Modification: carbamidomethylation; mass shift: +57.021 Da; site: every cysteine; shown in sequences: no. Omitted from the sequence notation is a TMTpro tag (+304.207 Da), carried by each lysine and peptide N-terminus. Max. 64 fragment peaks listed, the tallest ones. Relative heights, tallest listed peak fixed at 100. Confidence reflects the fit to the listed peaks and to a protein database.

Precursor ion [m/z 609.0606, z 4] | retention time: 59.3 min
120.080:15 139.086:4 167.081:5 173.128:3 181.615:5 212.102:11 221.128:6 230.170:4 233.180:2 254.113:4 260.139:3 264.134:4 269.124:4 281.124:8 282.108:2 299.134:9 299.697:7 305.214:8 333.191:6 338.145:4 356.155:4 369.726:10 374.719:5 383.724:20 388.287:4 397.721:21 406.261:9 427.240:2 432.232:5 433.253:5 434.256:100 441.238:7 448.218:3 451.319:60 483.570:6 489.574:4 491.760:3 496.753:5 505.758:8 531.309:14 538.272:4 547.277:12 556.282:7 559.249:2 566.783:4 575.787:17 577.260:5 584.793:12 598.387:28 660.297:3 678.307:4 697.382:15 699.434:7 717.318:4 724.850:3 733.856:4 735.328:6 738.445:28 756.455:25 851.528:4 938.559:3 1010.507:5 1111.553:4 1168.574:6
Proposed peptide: EPPS[Phospho]PSETGPNSLGTFK (confident)
Modifications: phosphorylation on S4 | Chemical formula: C92[13C]14H168N21[15N]4O37P | Calculated mass: 2432.2122 Da | Precursor error: +0.5 ppm | Backbone bonds with an ion: 6 of 16 | Taxon: Homo sapiens | Measured neutral mass: 2432.213 Da
Fragment annotation:
* 120.080 = Imm-F
* 212.102 = internal PN
* 269.124 = internal GPN
* 281.124 = internal PNS-H2O
* 299.134 = internal PNS
* 299.697 = y_2^2+
* 305.214 = whole tag
* 356.155 = internal GPNS
* 369.726 = y_4-H2O^2+
* 406.261 = a_1
* 434.256 = b_1
* 451.319 = y_1
* 531.309 = b_2
* 598.387 = y_2
* 697.382 = b_4-H3PO4
* 699.434 = y_3
* 738.445 = y_4-H2O
* 756.455 = y_4
* 851.528 = y_5-H2O
* 938.559 = y_6-H2O
* 1010.507 = b_7-H3PO4
* 1111.553 = b_8-H3PO4
* 1168.574 = b_9-H3PO4

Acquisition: In terms of species, the sample is from Homo sapiens. Sample conditions: strain: RPE1; material: cells; tmt mix: wild type and Cdh1 mutant, barasertib and untreated. Enzymatic digestion was performed using trypsin. These are HCD spectra acquired on Orbitrap Eclipse.